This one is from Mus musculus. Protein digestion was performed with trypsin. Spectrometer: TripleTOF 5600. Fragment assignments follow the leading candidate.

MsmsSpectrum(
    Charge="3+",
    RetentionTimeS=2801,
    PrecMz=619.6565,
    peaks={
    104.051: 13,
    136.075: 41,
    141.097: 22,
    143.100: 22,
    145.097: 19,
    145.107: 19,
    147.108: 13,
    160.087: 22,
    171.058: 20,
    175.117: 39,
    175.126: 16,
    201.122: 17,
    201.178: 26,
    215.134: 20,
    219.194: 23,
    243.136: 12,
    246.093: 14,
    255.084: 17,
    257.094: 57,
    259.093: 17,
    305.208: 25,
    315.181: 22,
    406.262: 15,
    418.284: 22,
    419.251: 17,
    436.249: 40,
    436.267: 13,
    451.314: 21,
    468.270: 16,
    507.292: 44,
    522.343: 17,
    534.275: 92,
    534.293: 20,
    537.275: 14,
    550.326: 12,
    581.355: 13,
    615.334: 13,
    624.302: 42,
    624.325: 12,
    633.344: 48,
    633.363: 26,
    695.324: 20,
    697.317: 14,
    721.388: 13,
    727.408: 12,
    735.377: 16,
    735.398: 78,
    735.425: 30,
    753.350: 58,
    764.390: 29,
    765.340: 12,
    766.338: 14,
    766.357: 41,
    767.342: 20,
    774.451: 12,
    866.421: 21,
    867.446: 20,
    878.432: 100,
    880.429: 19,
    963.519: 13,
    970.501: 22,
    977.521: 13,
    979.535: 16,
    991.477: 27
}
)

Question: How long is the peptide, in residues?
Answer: The peptide has 14 residues.

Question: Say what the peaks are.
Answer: 175.117 [y1] | 537.275 [y5] | 624.302 [y6] | 753.350 [y7] | 866.421 [y8] | 979.535 [y9] | 419.251 [b1] | 534.275 [b2] | 633.344 [b3] | 764.390 [b4] | 878.432 [b5] | 615.334 [b3-H2O] | 104.051 [immonium M] | 305.208 [tag ion]

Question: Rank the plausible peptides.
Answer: (itraq8)-NDVMNLLESAGFSR
Certainty: good, 90%

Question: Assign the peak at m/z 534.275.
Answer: mz=534.275; ion=b2; description=the first 2 residues (ND), charge 1+

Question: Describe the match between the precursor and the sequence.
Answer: That is an error of +3.9 ppm, since the calculated m/z is 619.6541.

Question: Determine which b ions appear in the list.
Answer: b1, b2, b3, b4 and b5.

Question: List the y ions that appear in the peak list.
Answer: y1, y5, y6, y7, y8 and y9.